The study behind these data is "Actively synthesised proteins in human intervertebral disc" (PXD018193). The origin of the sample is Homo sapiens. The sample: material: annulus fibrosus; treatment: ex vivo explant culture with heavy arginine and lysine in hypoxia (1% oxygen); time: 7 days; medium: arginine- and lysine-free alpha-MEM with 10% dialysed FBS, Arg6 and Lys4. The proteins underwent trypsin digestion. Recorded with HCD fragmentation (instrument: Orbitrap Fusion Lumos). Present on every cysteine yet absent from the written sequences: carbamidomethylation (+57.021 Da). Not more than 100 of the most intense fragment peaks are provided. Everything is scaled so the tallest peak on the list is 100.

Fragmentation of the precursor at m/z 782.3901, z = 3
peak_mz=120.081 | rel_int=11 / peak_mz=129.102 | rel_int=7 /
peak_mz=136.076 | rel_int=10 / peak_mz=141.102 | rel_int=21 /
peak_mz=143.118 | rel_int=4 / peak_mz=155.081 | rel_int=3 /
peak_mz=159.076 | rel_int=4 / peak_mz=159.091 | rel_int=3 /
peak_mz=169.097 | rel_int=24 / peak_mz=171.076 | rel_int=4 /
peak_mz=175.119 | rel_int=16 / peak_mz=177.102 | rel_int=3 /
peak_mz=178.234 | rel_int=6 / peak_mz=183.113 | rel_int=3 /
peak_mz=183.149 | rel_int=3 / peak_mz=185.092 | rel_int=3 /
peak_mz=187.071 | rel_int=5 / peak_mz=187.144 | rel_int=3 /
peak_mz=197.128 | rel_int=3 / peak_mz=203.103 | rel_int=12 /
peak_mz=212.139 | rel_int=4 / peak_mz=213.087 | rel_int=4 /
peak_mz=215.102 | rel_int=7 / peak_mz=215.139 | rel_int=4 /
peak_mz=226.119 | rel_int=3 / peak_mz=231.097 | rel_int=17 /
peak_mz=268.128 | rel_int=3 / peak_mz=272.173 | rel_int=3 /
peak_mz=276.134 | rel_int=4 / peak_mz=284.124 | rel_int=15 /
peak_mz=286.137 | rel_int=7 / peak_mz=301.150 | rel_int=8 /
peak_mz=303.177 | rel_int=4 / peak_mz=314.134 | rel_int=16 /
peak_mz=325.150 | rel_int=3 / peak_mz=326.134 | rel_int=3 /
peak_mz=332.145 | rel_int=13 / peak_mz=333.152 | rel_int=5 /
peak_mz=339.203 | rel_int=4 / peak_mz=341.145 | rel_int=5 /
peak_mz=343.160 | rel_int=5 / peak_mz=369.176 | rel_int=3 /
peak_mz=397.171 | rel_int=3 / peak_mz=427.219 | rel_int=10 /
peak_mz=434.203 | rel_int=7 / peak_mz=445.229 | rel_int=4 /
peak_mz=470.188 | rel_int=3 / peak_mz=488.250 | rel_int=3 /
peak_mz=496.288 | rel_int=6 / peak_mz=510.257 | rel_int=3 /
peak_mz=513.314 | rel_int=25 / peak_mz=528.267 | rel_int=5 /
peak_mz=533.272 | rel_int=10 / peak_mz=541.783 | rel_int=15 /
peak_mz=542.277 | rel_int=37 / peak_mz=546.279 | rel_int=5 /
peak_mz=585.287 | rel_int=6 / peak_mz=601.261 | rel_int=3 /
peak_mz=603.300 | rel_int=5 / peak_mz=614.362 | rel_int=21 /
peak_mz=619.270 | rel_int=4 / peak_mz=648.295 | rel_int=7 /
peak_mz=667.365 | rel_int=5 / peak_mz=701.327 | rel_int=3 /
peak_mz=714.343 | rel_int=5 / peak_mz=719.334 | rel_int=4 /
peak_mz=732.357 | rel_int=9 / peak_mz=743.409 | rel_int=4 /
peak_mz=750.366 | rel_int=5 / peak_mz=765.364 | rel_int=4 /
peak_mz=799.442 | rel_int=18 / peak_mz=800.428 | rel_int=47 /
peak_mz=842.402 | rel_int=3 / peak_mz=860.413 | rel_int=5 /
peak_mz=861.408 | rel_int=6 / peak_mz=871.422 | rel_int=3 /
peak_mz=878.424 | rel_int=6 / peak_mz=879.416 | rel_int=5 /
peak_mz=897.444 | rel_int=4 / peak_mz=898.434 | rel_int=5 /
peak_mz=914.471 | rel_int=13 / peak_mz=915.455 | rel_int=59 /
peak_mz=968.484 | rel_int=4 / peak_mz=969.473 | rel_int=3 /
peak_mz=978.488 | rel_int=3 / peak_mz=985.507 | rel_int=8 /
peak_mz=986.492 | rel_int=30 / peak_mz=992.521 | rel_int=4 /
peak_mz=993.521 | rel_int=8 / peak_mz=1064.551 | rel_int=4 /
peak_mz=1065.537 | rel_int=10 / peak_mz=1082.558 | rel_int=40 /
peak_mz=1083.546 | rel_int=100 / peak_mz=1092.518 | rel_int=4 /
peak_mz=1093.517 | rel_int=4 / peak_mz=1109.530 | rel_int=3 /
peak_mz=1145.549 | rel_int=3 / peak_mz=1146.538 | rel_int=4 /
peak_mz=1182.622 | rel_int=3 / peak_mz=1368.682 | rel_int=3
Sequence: TETITGFQVDAVPAN[+0.9840]GQ[+0.9840]TPIQR
Match probability: 95%
Mass error: -2.6 ppm
Intensity explained: 73%
Bond coverage: 19 of 21
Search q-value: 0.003
Protein: Fibronectin (FN1, P02751)
Protein positions: 1929-1950
Protein's organism: Homo sapiens
Measured neutral mass: 2344.148 Da
Peak labels:
Imm-F 120.081
internal PA-CO 141.102
internal TG 159.076
internal PA 169.097
y1 175.119
internal DA 187.071
internal TI-CO 187.144
internal VP 197.128
a2 203.103
b2-H2O 213.087
internal VD 215.102
internal TI 215.139
b2 231.097
internal FQ 276.134
internal PAN[+0.9840] 284.124
internal VDA 286.137
y2 303.177
b3-H2O 314.134
b3 332.145
internal PIQ 339.203
internal PAN[+0.9840]G 341.145
internal QVD 343.160
b4-H2O 427.219
internal TGFQ 434.203
b4 445.229
internal PAN[+0.9840]GQ[+0.9840] 470.188
y4-NH3 496.288
y4 513.314
b5-H2O 528.267
y10-H2O++ 533.272
y10++ 542.277
b5 546.279
b6-H2O 585.287
b6 603.300
y5 614.362
b7-H2O 732.357
y6 743.409
b7 750.366
y7 800.428
b8-H2O 860.413
b8-NH3 861.408
b8 878.424
y8-H2O 897.444
y8-NH3 898.434
y8 915.455
y9-H2O 968.484
y9-NH3 969.473
y9 986.492
y10-H2O 1065.537
y10 1083.546
b10 1092.518
b10 isotope 1093.517
b11-H2O 1145.549
b11-NH3 1146.538
y11 1182.622
y13 1368.682